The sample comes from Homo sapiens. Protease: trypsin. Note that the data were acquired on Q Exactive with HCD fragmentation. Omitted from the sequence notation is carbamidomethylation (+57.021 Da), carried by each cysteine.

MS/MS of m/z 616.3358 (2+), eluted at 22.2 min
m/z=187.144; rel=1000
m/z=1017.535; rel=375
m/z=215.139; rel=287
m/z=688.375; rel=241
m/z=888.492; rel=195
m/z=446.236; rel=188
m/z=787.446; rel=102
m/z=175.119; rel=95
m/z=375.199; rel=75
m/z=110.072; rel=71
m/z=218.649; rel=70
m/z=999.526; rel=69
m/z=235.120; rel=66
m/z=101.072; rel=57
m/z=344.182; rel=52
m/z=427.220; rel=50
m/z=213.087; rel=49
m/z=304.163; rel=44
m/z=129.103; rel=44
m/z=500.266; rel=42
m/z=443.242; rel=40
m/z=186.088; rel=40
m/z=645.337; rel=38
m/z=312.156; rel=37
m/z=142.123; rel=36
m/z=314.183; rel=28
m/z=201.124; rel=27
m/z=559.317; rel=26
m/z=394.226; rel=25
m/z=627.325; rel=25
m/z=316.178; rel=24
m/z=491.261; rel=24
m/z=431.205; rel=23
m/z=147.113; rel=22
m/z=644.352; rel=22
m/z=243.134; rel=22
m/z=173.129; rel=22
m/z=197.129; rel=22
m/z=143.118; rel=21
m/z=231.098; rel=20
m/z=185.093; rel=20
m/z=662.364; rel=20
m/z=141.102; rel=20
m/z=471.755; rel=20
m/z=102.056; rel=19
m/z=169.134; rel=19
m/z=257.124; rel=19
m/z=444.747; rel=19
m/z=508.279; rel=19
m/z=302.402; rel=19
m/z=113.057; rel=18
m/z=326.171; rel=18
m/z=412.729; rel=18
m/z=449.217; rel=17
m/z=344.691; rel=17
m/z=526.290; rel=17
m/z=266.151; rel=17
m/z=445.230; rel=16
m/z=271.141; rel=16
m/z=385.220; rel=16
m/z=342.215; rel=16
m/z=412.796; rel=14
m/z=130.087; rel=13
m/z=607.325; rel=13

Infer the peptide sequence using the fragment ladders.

Converting the precursor at m/z 616.3358 (2+) to neutral mass gives 1230.657 Da.

The y-ion series, read from the C-terminus, with a start of 19.018 (water plus a proton):
y1 175.119: +156.101 = R
y2 304.163: +129.044 = E
y3 375.199: +71.036 = A
y4 446.236: +71.037 = A
y? 688.375: +242.139 = a gap (could be E + L/I, or K + N, in either order)
y? 787.446: +99.071 = V
y? 888.492: +101.046 = T
y? 1017.535: +129.043 = E
MH+ minus the last y ion: 214.13 = a gap (could be L/I + T, in either order)

b series, N-terminal residue first, counted from a proton (1.007):
b2 215.139: +214.132 = a gap (could be L/I + T, in either order)
b3 344.182: +129.043 = E
b4 445.230: +101.048 = T

The steps fix [214.132 Da]ETV[242.139 Da]AAER, where a mass stands for residues that they leave open.

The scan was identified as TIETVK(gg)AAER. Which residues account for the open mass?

214.132: TI, 214.132 by calculation
242.139: K(gg), 242.138 by calculation
Calculated mass 1230.657 Da; observed 1230.657 Da.

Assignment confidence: confident, 99%
Peaks accounted for: 175.119 y1 | 304.163 y2 | 375.199 y3 | 446.236 y4 | 688.375 y5 | 344.691 y5++ | 787.446 y6 | 394.226 y6++ | 888.492 y7 | 444.747 y7++ | 1017.535 y8 | 215.139 b2 | 344.182 b3 | 445.230 b4 | 385.220 y6-H2O++ | 999.526 y8-H2O | 500.266 y8-H2O++ | 197.129 b2-H2O | 326.171 b3-H2O | 427.220 b4-H2O | 526.290 b5-H2O | 187.144 a2 | 173.129 int TV-CO | 201.124 int TV | 213.087 int ET-H2O | 231.098 int ET | 243.134 int IE | 314.183 int K(gg)A | 342.215 int VK(gg) | 102.056 Imm-E